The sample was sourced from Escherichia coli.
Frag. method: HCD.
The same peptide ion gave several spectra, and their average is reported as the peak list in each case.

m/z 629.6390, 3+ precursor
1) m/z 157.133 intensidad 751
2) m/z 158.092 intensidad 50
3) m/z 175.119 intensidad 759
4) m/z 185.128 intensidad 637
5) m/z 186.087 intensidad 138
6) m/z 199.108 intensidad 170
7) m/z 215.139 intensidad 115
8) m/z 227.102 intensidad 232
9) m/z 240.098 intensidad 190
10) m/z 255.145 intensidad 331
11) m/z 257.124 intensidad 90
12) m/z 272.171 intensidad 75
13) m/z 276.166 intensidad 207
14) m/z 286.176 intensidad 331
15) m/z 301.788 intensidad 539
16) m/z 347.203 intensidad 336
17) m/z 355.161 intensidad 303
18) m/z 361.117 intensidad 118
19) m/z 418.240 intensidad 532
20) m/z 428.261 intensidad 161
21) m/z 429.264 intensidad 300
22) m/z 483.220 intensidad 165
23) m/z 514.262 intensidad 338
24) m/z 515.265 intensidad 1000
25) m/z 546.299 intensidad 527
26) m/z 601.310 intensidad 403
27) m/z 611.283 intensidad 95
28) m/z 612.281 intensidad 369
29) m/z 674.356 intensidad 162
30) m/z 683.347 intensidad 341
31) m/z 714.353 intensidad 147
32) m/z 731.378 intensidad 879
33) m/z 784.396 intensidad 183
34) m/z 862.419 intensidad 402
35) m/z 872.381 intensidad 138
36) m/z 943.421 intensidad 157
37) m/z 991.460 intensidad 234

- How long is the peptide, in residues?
  Peptide length = 17 residues.

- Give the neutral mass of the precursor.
  Result 1885.895 Da; calc: (m/z − 1.00728) × 3.

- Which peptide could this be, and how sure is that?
  ALTPEQQQEMGQQAATR
Confidence in the match: 99%
Could also be: none close

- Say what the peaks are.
  175.119 (y1 +R); 276.166 (y2 +T); 347.203 (y3 +A); 418.240 (y4 +A); 546.299 (y5 +Q); 674.356 (y6 +Q); 731.378 (y7 +G); 862.419 (y8 +M); 991.460 (y9 +E); 185.128 (b2 +AL); 286.176 (b3 +T); 158.092 (y1-NH3); 714.353 (y7-NH3); 157.133 (a2); 186.087 (int. GQ); 199.108 (int. TP); 215.139 (int. LT); 227.102 (int. PE); 257.124 (int. QQ); 355.161 (int. PEQ); 483.220 (int. PEQQ); 611.283 (int. PEQQQ)

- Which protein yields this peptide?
  5-formyltetrahydrofolate cyclo-ligase (ygfA, P0AC28), residues 8 to 24.